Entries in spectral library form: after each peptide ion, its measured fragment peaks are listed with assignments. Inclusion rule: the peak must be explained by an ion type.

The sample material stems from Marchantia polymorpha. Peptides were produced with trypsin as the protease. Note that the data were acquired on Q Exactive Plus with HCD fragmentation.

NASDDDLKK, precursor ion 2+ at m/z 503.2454
1) 158.092[999] a2
2) 820.403[868] y7
3) 186.087[441] b2
4) 129.102[321] y1-H2O
5) 141.066[252] AS-H2O internal
6) 733.371[238] y6
7) 147.113[208] y1
8) 446.225[174] y8(2+)
9) 891.439[153] y8
10) 275.207[150] y2
11) 618.345[143] y5
12) 494.734[140] prec-NH3(2+)
13) 410.705[124] y7(2+)
14) 388.292[122] y3
15) 433.118[91] SDDD internal
16) 130.086[91] y1-NH3
17) 242.186[62] LK internal
18) 159.077[61] AS internal
19) 169.060[60] b2-NH3
20) 494.241[59] prec-H2O(2+)
21) 401.701[52] y7-H2O(2+)
22) 802.391[51] y7-H2O
23) 346.086[51] DDD internal
24) 437.217[37] y8-H2O(2+)
25) 715.364[35] y6-H2O
26) 203.066[33] SD internal
27) 256.093[32] b3-NH3
28) 257.196[31] y2-H2O
29) 273.119[27] b3
Estimated probability: 99%

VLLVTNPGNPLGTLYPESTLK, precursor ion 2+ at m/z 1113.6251
1) 1586.838[999] y15
2) 674.370[952] y6
3) 1318.722[885] y12
4) 326.243[654] b3
5) 213.159[553] b2
6) 1108.586[333] y10
7) 837.433[332] y7
8) 793.924[287] y15(2+)
9) 185.164[178] a2
10) 1801.915[174] y17
11) 1700.890[162] y16
12) 425.312[161] b4
13) 269.124[160] NPG internal
14) 640.401[150] b6
15) 950.516[130] y8
16) 136.075[129] immonium Y
17) 1489.781[117] y14
18) 623.379[113] b6-NH3
19) 508.348[112] b5-H2O
20) 526.361[111] b5
21) 397.316[108] a4
22) 1051.561[106] y9
23) 448.275[105] y4
24) 1432.755[95] y13
25) 296.197[92] LVT-H2O internal
26) 201.123[86] VT internal
27) 314.206[83] LVT internal
28) 428.250[79] LVTN internal
29) 315.164[78] VTN internal
Estimated probability: 99%